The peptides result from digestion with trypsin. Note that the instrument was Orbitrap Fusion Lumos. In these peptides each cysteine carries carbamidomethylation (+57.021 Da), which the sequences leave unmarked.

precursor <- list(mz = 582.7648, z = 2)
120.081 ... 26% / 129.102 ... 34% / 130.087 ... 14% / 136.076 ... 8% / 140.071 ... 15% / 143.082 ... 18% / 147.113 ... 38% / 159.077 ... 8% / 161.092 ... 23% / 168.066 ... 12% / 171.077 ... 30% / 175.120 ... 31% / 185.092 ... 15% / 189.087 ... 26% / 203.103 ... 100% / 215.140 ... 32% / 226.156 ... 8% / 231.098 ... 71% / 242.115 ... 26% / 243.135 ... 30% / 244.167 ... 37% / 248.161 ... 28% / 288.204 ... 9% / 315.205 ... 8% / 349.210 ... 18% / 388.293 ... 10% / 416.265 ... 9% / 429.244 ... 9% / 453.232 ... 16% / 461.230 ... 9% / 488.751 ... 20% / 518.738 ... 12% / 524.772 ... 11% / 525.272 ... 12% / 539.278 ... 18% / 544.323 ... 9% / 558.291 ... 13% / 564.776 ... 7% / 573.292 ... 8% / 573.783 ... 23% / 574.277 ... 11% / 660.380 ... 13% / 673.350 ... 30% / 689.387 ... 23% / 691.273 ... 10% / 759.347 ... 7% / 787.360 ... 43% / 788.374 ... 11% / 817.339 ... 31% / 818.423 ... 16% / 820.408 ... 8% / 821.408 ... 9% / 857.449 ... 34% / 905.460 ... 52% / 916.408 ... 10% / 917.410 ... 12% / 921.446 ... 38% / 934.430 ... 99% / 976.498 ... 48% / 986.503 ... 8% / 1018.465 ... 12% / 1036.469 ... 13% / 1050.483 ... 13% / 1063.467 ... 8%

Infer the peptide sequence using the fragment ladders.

For precursor m/z 582.7648 and charge 2+: neutral mass 1163.515 Da.

The y ladder begins at 19.018 (water plus a proton) and is read from the C-terminus:
y1 147.113: +128.095 = K
y2 244.167: +97.054 = P
y3 315.205: +71.038 = A
y4 429.244: +114.039 = N
y5 558.291: +129.047 = E
y7 787.360: +229.069 = perhaps D + N (order unknown)
y8 934.430: +147.070 = F
y9 1063.467: +129.037 = E
Intact peptide (MH+) less the final y ion: 101.06 = T

From these steps alone: TEF{229.069}ENAPK.

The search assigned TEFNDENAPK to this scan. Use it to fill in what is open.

- ND: calculated 229.070, observed 229.069
Peptide mass: 1163.509 Da (calculated).

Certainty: firm, 99%
Peak assignments:
120.08 → imm. F
129.10 → y1-H2O
130.09 → y1-NH3
147.11 → y1
203.10 → a2
226.16 → y2-H2O
231.10 → b2
244.17 → y2
315.21 → y3
429.24 → y4
558.29 → y5
787.36 → y7
917.41 → y8-NH3
934.43 → y8
1063.47 → y9